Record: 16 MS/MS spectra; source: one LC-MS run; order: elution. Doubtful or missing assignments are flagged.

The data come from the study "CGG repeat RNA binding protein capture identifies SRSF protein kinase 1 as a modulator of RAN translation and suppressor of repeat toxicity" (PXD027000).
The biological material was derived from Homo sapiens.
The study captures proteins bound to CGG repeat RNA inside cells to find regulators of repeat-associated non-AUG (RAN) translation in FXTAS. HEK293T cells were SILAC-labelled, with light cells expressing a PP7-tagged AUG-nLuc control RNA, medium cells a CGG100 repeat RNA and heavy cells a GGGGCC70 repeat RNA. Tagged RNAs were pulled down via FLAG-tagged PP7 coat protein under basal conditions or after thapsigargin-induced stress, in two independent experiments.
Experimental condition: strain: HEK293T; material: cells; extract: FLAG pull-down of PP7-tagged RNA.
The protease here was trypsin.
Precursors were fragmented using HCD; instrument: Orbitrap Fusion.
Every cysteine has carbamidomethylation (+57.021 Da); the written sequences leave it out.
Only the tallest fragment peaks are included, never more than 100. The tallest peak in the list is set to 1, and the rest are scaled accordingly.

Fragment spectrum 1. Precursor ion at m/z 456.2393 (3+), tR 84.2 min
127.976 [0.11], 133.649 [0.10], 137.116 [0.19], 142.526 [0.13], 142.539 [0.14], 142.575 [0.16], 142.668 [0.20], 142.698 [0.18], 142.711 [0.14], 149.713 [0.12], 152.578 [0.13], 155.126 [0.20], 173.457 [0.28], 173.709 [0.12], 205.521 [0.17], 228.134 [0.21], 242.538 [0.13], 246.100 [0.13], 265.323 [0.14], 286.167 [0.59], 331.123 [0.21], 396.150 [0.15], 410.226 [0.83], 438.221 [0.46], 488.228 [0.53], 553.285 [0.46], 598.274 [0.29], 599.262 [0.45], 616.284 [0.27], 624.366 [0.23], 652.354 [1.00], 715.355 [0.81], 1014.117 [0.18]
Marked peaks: 137.116 is y1-H2O, 155.126 is y1, 228.134 is internal VQ, 286.167 is y2, 331.123 is internal QSD, 438.221 is b4-H2O, 488.228 is y4, 553.285 is b5, 598.274 is y5-H2O, 599.262 is y5-NH3, 616.284 is y5, 652.354 is b6, 715.355 is y6
Assignment: K(+8.01)FGDPVVQSDMK(+8.01)
Chance of being right: 0.99
Precursor mass error: +2.0 ppm
Protein's organism: Homo sapiens
Order not shown by the fragments: K1-P5, S9-D10

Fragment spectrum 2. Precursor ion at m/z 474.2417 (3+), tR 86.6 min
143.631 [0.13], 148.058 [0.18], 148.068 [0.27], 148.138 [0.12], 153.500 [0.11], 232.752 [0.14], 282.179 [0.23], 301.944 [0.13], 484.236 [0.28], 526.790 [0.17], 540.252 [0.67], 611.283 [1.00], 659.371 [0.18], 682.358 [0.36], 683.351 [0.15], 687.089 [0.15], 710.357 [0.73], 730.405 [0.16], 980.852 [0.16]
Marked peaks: 282.179 is y2, 484.236 is y4, 540.252 is b4, 611.283 is b5, 682.358 is a6, 710.357 is b6
Assignment: R(+6.02)FDDAVVQSDMK(+4.03)
Chance of being right: 0.90
Precursor mass error: -2.0 ppm
Protein's organism: Homo sapiens
Order not shown by the fragments: R1-D4, V7-Q8, S9-D10, M11-K12

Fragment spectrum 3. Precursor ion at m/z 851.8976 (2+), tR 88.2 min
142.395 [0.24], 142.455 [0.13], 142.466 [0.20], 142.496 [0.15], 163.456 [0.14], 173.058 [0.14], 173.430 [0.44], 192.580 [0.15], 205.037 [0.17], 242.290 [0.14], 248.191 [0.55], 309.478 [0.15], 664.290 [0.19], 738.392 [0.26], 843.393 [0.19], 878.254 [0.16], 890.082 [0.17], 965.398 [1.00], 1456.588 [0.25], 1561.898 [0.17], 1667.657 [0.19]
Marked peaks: 248.191 is y2, 664.290 is b5, 738.392 is y6, 843.393 is precursor-NH3 2+, 965.398 is b7
Assignment: NR(+6.02)EEEWDPEYTPK(+4.03)
Chance of being right: 0.45

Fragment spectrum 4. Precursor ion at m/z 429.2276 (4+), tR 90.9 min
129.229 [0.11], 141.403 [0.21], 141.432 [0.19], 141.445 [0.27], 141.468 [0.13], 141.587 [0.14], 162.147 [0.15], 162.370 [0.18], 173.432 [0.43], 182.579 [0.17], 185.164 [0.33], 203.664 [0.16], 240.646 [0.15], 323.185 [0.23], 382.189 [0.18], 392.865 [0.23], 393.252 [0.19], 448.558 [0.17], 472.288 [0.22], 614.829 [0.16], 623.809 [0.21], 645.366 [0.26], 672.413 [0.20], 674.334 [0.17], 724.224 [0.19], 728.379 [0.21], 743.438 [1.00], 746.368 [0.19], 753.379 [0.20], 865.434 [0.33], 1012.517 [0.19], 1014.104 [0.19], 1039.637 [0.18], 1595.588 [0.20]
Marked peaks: 185.164 is a2, 448.558 is y11 3+, 623.809 is y10 2+, 728.379 is y6, 865.434 is y7, 1012.517 is y8
Assignment: VLSAPPHFHFGQTNR(+6.02)
Chance of being right: 0.80

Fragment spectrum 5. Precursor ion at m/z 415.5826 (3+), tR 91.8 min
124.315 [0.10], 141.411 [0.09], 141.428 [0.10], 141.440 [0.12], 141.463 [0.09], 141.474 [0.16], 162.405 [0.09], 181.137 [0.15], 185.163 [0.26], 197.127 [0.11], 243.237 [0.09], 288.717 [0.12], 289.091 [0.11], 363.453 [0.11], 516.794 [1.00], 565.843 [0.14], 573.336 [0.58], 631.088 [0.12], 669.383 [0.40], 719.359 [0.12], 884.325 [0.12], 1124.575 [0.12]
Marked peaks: 181.137 is y1, 185.163 is a2, 516.794 is y8 2+, 573.336 is y9 2+, 669.383 is y5
Assignment: VLSNR(+6.02)PIMFR(+6.02)
Chance of being right: 0.80

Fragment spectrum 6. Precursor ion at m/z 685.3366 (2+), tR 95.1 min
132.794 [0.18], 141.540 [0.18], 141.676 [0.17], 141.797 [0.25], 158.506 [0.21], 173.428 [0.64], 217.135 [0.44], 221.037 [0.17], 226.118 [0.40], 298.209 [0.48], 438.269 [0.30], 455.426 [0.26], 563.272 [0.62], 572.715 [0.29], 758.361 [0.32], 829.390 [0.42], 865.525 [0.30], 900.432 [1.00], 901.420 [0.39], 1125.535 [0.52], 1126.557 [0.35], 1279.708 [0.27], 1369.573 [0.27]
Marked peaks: 217.135 is a2, 226.118 is internal PQ, 298.209 is y2, 563.272 is y10 2+, 758.361 is y6, 829.390 is y7, 900.432 is y8, 1125.535 is y10
Assignment: MLPQAATEDDIR(+10.01)
Chance of being right: 0.90
Precursor mass error: +0.3 ppm
Protein's organism: Homo sapiens
Order not shown by the fragments: M1-L2, P3-Q4, T7-D10, I11-R12

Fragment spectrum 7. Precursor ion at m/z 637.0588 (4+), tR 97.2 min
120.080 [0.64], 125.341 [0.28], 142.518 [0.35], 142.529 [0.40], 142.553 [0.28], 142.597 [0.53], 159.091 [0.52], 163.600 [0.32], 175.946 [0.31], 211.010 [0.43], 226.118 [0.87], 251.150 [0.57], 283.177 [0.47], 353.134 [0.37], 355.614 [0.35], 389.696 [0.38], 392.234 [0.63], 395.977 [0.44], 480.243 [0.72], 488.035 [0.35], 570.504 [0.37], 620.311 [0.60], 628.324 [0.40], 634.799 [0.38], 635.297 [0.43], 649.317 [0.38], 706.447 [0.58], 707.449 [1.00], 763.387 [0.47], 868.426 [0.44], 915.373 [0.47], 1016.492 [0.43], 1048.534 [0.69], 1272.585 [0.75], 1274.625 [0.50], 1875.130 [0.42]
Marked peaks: 120.080 is imm. F, 251.150 is b2, 480.243 is b8-H2O 2+, 620.311 is y5, 628.324 is b11-H2O 2+, 649.317 is b5, 868.426 is y7, 1048.534 is b9, 1272.585 is y10
Assignment: LHNFHQLSAPQPCFTFSHPNR(+10.01)
Chance of being right: 0.90
Precursor mass error: -1.9 ppm
Protein's organism: Homo sapiens
Order not shown by the fragments: L1-H2, N3-H5, Q6-A9, P10-Q11, P12-F14, T15-F16, S17-R21

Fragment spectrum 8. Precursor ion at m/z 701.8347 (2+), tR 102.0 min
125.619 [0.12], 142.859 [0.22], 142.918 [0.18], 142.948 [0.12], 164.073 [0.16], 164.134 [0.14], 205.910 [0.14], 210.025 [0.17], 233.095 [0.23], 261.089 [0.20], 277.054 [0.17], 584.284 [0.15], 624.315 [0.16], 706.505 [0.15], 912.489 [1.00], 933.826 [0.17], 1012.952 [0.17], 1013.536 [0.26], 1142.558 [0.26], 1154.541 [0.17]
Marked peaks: 233.095 is a2, 261.089 is b2, 912.489 is y7, 1013.536 is y8, 1142.558 is y9
Assignment: MEETPTEYLQR(+6.02)
Chance of being right: 0.65

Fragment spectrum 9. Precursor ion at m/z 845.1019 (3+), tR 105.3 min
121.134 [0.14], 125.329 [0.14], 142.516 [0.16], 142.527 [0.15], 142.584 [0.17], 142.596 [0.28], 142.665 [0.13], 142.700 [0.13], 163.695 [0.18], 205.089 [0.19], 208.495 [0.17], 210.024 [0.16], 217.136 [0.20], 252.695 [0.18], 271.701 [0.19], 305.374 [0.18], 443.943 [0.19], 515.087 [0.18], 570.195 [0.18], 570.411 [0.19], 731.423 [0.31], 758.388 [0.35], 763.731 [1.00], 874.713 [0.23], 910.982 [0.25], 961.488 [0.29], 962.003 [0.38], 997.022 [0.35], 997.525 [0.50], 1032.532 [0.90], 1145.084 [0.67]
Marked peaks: 217.136 is a2, 731.423 is y13 2+, 763.731 is y21 3+, 910.982 is y16 2+, 961.488 is y17 2+, 997.022 is y18 2+, 997.525 is y18 2+ 13C, 1032.532 is y19 2+, 1145.084 is y21 2+
Assignment: MLPQAATEDDIR(+6.02)GQLQSHGVQAR(+6.02)
Chance of being right: 0.90
Precursor mass error: -2.6 ppm
Protein's organism: Homo sapiens
Order not shown by the fragments: M1-L2, P3-Q4, E8-D10, I11-R23

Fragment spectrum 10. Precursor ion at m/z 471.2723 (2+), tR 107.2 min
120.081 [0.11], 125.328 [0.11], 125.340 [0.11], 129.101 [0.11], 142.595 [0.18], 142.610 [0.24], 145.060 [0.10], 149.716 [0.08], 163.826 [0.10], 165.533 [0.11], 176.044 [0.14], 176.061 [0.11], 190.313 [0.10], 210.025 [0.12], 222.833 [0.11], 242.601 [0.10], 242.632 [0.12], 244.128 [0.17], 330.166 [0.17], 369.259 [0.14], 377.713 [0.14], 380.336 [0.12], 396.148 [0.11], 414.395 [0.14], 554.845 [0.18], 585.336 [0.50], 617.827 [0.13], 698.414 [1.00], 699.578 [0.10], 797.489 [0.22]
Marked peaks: 145.060 is b2, 244.128 is b3, 330.166 is internal LDT, 369.259 is y3, 585.336 is y5, 698.414 is y6, 797.489 is y7
Assignment: SGVLDTLTK(+8.01)
Chance of being right: 0.95
Precursor mass error: -2.1 ppm
Protein's organism: Homo sapiens
Order not shown by the fragments: S1-G2, D5-T6, L7-K9

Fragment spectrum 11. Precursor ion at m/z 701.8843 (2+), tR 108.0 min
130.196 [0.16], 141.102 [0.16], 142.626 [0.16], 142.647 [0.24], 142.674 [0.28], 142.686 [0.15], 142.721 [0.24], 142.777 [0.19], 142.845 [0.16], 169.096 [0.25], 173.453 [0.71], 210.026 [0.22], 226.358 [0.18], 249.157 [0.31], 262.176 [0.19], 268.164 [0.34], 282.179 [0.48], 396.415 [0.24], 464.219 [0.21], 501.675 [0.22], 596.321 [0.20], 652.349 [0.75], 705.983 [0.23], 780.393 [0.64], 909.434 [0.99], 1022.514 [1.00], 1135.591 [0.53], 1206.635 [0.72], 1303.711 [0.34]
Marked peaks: 141.102 is internal PA-CO, 169.096 is internal PA, 268.164 is b3, 282.179 is internal PAL, 652.349 is y11 2+, 780.393 is y6, 909.434 is y7, 1022.514 is y8, 1135.591 is y9, 1206.635 is y10
Assignment: VPALLENQVEER(+6.02)
Chance of being right: 0.99
Precursor mass error: -1.3 ppm
Protein's organism: Homo sapiens
Order not shown by the fragments: N7-R12

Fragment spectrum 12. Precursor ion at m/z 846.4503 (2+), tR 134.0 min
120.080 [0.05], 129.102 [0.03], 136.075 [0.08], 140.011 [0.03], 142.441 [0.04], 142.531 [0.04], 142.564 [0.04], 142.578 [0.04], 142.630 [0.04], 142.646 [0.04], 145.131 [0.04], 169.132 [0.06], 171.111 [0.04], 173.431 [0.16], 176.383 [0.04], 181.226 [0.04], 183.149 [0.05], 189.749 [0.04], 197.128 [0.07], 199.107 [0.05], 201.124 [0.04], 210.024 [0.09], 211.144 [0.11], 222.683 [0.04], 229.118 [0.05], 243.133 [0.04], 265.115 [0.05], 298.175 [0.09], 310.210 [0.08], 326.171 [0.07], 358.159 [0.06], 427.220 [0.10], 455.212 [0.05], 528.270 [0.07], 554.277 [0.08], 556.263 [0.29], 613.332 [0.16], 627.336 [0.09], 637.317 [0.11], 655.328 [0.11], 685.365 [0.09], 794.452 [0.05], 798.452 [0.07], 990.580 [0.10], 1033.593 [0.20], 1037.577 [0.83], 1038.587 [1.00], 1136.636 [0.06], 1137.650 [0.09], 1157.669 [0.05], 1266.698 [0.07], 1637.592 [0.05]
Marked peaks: 120.080 is imm. F, 171.111 is a2, 199.107 is b2, 298.175 is b3, 326.171 is internal PVE, 358.159 is internal VEE, 427.220 is b4, 455.212 is internal PVEE, 528.270 is a5, 556.263 is b5, 627.336 is a6, 637.317 is b6-H2O, 655.328 is b6, 685.365 is y6, 798.452 is y7, 1037.577 is y10, 1038.587 is y10 13C, 1136.636 is y11
Assignment: TPVEEVPAAIAPFQGR(+10.01)
Chance of being right: 0.90
Precursor mass error: -3.4 ppm
Protein's organism: Homo sapiens
Order not shown by the fragments: T1-P2, P7-A9, A11-R16

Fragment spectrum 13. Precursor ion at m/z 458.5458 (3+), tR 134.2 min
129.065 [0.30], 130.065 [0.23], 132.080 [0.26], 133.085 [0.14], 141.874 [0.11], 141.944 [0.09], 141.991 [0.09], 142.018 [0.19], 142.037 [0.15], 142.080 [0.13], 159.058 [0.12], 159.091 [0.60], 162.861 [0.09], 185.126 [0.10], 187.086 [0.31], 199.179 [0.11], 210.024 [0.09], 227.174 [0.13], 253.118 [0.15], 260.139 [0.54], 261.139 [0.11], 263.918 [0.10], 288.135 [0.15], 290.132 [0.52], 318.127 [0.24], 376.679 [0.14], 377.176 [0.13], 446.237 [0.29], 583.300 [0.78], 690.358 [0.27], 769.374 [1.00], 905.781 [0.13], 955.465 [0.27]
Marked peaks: 159.091 is imm. W, 185.126 is y1, 260.139 is a2, 288.135 is b2, 290.132 is internal WM-CO, 318.127 is internal WM, 376.679 is y5-NH3 2+, 446.237 is y3, 583.300 is y4, 769.374 is y5, 955.465 is y6
Assignment: TWMWWHNFR(+10.01)
Chance of being right: 0.99
Precursor mass error: -0.5 ppm
Protein's organism: Homo sapiens
Order not shown by the fragments: T1-W2, N7-F8

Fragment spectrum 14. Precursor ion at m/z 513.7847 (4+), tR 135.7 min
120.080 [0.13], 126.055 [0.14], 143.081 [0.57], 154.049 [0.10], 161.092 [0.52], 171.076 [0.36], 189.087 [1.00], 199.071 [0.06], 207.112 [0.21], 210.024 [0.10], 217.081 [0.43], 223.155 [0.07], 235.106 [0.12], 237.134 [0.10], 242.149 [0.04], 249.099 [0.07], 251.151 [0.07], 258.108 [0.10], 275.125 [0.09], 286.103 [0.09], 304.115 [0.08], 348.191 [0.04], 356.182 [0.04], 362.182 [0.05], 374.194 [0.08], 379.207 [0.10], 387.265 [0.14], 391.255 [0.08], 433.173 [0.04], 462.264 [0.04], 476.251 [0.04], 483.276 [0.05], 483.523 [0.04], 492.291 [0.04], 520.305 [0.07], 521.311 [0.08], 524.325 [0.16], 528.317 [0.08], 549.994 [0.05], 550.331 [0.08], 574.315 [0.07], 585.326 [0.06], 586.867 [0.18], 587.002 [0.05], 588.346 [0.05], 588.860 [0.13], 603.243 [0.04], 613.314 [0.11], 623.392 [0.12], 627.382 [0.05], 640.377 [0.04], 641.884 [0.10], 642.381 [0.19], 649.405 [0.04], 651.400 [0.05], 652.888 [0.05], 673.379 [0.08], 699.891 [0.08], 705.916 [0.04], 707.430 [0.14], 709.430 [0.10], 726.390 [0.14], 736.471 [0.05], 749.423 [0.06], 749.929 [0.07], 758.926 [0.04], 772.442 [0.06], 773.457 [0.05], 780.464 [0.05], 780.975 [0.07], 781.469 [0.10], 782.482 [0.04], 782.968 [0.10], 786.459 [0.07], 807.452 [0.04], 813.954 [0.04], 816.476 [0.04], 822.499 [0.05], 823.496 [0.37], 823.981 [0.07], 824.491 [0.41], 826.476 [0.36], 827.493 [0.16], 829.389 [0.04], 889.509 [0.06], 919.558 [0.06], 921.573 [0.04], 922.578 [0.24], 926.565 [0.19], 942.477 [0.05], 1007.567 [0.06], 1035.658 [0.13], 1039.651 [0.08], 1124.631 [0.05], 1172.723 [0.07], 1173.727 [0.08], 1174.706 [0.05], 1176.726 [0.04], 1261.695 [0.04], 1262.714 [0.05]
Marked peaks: 120.080 is imm. F, 161.092 is a2, 171.076 is b2-H2O, 189.087 is b2, 199.071 is internal SE-H2O, 207.112 is internal SF-CO, 217.081 is internal SE, 223.155 is internal HI-CO, 235.106 is internal SF, 237.134 is internal VH, 242.149 is internal IQ, 251.151 is internal HI, 258.108 is b3-H2O, 275.125 is internal HH, 286.103 is internal SES-H2O, 304.115 is internal SES, 348.191 is internal SFI, 374.194 is internal VHH, 379.207 is internal IQH, 387.265 is y3, 476.251 is internal SFIQ, 492.291 is internal IQHI, 524.325 is y4, 549.994 is y14 3+, 550.331 is y14 3+ 13C, 586.867 is y10 2+, 623.392 is y5, 641.884 is y11-H2O 2+, 642.381 is y11-NH3 2+, 707.430 is y12 2+, 736.471 is y6, 772.442 is y13-NH3 2+, 780.975 is y13 2+, 823.496 is y7, 824.491 is y14 2+, 922.578 is y8, 942.477 is b17-H2O 2+, 1035.658 is y9, 1172.723 is y10, 1173.727 is y10 13C
Assignment: STSESFIQHIVSLVHHVK(+4.03)
Chance of being right: 0.99
Precursor mass error: -0.2 ppm
Protein's organism: Homo sapiens
Order not shown by the fragments: S1-T2, S3-E4, I7-Q8, H16-K18

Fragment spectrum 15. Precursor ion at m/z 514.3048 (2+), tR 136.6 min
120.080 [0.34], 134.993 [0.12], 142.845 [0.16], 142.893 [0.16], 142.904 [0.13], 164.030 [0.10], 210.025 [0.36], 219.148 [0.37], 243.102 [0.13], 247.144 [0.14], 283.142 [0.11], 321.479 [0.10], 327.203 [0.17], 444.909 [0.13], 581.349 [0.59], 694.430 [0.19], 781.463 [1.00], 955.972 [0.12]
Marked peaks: 120.080 is imm. F, 219.148 is a2, 247.144 is b2, 581.349 is y5, 694.430 is y6, 781.463 is y7
Assignment: VFSIGPVFR(+6.02)
Chance of being right: 0.75

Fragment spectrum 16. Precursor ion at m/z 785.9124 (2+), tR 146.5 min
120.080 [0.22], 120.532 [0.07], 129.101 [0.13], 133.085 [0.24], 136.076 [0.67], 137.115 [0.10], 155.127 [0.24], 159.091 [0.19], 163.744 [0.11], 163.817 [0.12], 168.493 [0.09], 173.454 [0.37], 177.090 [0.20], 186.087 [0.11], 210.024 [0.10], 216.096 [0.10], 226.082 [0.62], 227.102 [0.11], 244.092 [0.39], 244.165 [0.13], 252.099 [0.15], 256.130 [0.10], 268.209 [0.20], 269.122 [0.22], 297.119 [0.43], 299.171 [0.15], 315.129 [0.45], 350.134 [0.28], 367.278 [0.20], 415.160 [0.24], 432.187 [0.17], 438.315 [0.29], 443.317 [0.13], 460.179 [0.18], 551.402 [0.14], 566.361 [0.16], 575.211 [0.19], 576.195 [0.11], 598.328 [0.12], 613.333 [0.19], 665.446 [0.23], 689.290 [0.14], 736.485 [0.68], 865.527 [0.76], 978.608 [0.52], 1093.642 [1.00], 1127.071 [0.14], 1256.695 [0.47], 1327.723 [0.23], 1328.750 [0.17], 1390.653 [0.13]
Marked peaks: 136.076 is imm. Y, 137.115 is y1-H2O, 155.127 is y1, 186.087 is internal NA, 216.096 is a2, 226.082 is b2-H2O, 244.092 is b2, 268.209 is y2, 297.119 is b3-H2O, 299.171 is internal ANL, 315.129 is b3, 350.134 is internal AYD, 367.278 is y3, 438.315 is y4, 460.179 is b4-H2O, 551.402 is y5, 575.211 is b5-H2O, 576.195 is b5-NH3, 665.446 is y6, 689.290 is b6-NH3, 736.485 is y7, 865.527 is y8, 978.608 is y9, 1093.642 is y10, 1256.695 is y11, 1327.723 is y12
Assignment: ENAYDLEANLAVLK(+8.01)
Chance of being right: 0.99
Precursor mass error: -1.7 ppm
Protein's organism: Homo sapiens
Order not shown by the fragments: E1-N2